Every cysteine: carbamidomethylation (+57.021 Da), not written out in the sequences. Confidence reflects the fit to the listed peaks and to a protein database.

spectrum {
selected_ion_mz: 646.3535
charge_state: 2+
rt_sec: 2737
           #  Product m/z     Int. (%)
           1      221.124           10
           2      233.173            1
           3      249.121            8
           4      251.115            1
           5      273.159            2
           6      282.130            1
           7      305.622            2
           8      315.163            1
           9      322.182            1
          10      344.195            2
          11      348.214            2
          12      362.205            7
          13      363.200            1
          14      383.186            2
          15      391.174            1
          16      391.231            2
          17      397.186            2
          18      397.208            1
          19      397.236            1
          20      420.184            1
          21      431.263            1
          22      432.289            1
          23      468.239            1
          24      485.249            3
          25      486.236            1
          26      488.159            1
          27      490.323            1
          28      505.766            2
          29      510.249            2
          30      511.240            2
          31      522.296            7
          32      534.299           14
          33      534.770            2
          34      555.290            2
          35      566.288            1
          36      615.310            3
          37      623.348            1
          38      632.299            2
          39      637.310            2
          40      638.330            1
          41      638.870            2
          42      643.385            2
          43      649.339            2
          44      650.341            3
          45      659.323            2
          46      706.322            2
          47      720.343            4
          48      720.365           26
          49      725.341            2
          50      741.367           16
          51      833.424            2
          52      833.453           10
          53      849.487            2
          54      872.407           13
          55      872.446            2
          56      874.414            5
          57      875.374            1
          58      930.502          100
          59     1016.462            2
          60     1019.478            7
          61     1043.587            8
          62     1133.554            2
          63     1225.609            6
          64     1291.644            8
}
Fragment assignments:
* 534.299 = y4
* 649.339 = y5 +D
* 720.365 = y6 +A
* 833.453 = y7 +I
* 930.502 = y8 +P
* 1043.587 = y9 +L
* 522.296 = y9^2
* 249.121 = b2 +TF
* 362.205 = b3 +L
* 643.385 = b6 +PIA
* 632.299 = y5-17
* 344.195 = b3-18
* 221.124 = a2
* 397.208 = int PIAD
Likeliest peptide: TFLPIADYPVR - firm
Modifications: none
Monoisotopic mass: 1290.6972 Da
Mass error: -3.7 ppm
Matched intensity: 60%
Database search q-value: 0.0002
Protein match: DUF2891 domain-containing protein (CCNA_01256, A0A0H3C6W9)
Observed mass: 1290.692 Da
Specificity: one end was not made by the enzyme
Residues whose order the peaks leave open: T1-F2, Y8-R11

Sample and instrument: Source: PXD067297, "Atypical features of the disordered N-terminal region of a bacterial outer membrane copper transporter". The sample originates from Caulobacter vibrioides NA1000. Experimental condition: strain: NA1000; medium: PYE. Enzyme used for proteolysis: trypsin. The data come from timsTOF Pro.